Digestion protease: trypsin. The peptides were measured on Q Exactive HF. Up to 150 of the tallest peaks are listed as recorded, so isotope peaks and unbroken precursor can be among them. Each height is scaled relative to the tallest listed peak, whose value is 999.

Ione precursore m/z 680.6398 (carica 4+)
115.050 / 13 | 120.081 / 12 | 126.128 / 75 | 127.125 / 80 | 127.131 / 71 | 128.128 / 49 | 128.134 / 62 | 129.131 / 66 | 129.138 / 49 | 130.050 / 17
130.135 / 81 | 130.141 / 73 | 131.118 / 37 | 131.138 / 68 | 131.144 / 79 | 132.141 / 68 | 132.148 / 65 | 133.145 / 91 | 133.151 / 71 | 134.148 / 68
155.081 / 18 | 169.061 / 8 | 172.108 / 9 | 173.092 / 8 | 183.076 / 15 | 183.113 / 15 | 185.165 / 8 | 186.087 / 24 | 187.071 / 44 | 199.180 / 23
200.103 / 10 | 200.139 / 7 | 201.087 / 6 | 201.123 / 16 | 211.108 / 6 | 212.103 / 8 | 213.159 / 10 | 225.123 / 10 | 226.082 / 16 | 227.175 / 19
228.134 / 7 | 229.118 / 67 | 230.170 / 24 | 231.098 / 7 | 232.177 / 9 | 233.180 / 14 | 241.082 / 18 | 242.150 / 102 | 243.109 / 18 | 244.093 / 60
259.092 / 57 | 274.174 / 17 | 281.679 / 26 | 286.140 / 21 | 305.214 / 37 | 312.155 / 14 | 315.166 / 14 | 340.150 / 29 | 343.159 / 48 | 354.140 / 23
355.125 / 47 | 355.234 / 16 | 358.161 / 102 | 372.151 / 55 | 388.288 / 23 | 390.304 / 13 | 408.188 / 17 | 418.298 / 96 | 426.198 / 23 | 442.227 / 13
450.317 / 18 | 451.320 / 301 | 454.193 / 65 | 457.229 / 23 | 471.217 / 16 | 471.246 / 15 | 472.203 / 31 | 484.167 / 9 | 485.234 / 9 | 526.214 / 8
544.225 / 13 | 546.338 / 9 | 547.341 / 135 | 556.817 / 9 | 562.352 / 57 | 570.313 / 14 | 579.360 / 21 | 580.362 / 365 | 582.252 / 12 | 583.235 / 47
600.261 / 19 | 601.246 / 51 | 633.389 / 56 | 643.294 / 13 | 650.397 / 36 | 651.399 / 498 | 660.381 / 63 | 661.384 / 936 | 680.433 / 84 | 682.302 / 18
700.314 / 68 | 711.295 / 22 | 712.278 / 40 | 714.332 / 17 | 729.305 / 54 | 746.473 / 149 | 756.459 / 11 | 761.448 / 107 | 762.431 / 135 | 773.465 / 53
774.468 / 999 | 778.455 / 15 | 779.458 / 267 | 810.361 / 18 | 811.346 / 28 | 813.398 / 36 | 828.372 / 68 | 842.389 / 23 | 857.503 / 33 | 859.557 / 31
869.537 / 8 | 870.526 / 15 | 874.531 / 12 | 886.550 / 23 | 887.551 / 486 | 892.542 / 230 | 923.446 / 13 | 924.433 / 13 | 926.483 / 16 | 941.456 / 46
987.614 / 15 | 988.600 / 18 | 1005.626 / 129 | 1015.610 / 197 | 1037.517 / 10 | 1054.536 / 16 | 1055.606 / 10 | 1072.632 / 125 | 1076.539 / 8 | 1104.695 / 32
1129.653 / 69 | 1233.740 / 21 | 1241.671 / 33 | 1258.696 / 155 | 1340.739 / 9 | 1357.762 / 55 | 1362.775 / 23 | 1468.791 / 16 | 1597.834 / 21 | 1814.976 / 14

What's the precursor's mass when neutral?
Multiplying (m/z − 1.00728) by 4 gives a neutral mass of 2718.530 Da.

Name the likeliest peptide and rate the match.
1. (tmtpro)-LENLLQGGEVEEVILQAEK(tmtpro) (confidence 99%)

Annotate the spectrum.
115.05 int(GG), 126.13 reporter, 127.13 reporter, 127.13 reporter, 128.13 reporter, 128.13 reporter, 129.13 reporter, 129.14 reporter, 130.14 reporter, 130.14 reporter, 131.14 reporter, 131.14 reporter, 132.14 reporter, 132.15 reporter, 133.15 reporter, 133.15 reporter, 134.15 reporter, 169.06 int(GE-H2O), 172.11 int(QA-CO), 173.09 int(AE-CO), 183.08 int(AE-H2O), 185.17 int(VI-CO), 186.09 int(QG), 187.07 int(GE), 199.18 int(LL-CO), 200.10 int(QA), 200.14 int(NL-CO), 201.09 int(AE), 201.12 int(EV-CO), 211.11 int(EV-H2O), 213.16 int(VI), 226.08 int(EN-H2O), 227.18 int(LL), 228.13 int(NL), 229.12 int(EV), 231.10 int(EE-CO), 241.08 int(EE-H2O), 242.15 int(LQ), 243.11 int(QGG), 244.09 int(EN), 259.09 int(EE), 281.68 y2-H2O++, 286.14 int(GEV), 305.21 intact tag, 340.15 int(EVE-H2O), 343.16 int(GGEV), 355.23 int(LLQ), 358.16 int(EVE), 372.15 int(QGGE), 390.30 a1, 418.30 b1, 442.23 int(LQAE), 451.32 y1, 457.23 int(VEEV), 471.25 int(EEVI), 547.34 b2, 562.35 y2-H2O, 580.36 y2, 633.39 a3, 651.40 y3, 661.38 b3, 746.47 a4, 756.46 b4-H2O, 761.45 y4-H2O, 762.43 y4-NH3, 774.47 b4, 779.46 y4, 859.56 a5, 869.54 b5-H2O, 870.53 b5-NH3, 874.53 y5-H2O, 887.55 b5, 892.54 y5, 987.61 y6-H2O, 988.60 y6-NH3, 1005.63 y6, 1015.61 b6, 1055.61 b7-NH3, 1072.63 b7, 1104.70 y7, 1129.65 b8, 1233.74 y8, 1241.67 b9-NH3, 1258.70 b9, 1340.74 b10-NH3, 1357.76 b10, 1362.78 y9, 1468.79 b11-H2O, 1597.83 b12-H2O, 1814.98 y14-H2O

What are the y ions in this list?
y1, y2, y3, y4, y5, y6, y7, y8 and y9.

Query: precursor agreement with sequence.
m/z (calc) = 680.6398; error = 0.0 ppm.